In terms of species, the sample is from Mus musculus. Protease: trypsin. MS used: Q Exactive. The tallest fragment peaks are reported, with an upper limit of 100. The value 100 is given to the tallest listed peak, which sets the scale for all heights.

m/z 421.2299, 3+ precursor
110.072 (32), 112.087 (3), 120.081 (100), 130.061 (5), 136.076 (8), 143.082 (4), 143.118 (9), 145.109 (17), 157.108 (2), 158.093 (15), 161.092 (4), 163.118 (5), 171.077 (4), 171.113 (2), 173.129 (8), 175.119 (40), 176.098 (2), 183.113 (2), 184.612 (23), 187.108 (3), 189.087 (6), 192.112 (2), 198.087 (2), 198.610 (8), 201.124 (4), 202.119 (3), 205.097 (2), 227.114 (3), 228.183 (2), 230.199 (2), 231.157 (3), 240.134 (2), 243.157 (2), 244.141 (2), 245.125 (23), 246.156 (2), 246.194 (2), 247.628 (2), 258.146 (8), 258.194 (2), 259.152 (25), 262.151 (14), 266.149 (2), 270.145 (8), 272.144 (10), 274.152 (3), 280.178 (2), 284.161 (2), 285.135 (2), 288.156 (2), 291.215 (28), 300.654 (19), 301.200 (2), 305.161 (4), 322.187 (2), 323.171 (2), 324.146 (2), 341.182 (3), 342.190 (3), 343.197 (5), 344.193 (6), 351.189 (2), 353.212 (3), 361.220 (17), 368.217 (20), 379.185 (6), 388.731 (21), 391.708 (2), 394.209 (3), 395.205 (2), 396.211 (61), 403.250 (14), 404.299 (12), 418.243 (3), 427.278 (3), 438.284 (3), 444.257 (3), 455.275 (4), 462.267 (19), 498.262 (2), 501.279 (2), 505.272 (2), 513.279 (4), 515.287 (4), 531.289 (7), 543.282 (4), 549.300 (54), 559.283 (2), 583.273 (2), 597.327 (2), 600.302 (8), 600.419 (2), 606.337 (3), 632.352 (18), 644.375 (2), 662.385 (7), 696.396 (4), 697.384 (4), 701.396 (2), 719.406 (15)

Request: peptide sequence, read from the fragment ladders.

The neutral mass is 1260.668 Da for the 3+ precursor at m/z 421.2299.

y ions in order from the C-terminus, measured from water plus a proton (19.018):
y1 175.119: +156.101 = R
y2 262.151: +87.032 = S
y3 361.220: +99.069 = V
y4 462.267: +101.047 = T
y5 549.300: +87.033 = S
y6 662.385: +113.085 = L/I
y7 719.406: +57.021 = G
Remainder from the last y ion to MH+: 542.27 = an unassigned stretch

The b-ion series, read from the N-terminus, with a start of 1.007 (one proton):
b1 259.152: +258.145 = N with the terminal +144.10
b2 396.211: +137.059 = H
b3 543.282: +147.071 = F
b4 600.302: +57.020 = G

The matching sequence is (itraq4)-NHFGISTVSR, which has a calculated mass of 1260.670 Da. Caveat: nothing in these steps tells L from I.

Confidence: firm
Assigned peaks:
120.08: imm. F
396.21: b2
549.30: y5
175.12: y1
110.07: imm. H
259.15: b1
245.13: y2-NH3
368.22: a2
300.65: b4++
462.27: y4
361.22: y3
145.11: whole tag
158.09: y1-NH3
719.41: y7
262.15: y2
272.14: b3++
143.12: internal GI-CO
600.30: b4
198.61: b2++
173.13: internal IS-CO
258.15: internal GIS
270.15: internal STV-H2O
531.29: y5-H2O
662.39: y6
344.19: y3-NH3
379.19: b2-NH3
189.09: internal ST
201.12: internal IS
171.08: internal ST-H2O
515.29: a3
543.28: b3
161.09: internal ST-CO
112.09: imm. R-NH3
231.16: a1
444.26: y4-H2O
187.11: internal VS
205.10: internal FG
266.15: y5-H2O++
701.40: y7-H2O
244.14: y2-H2O
183.11: internal IS-H2O
583.27: b4-NH3
285.14: internal HF
171.11: internal GI
288.16: internal STV
157.11: y1-H2O
240.13: internal GIS-H2O
644.38: y6-H2O
391.71: b6-H2O++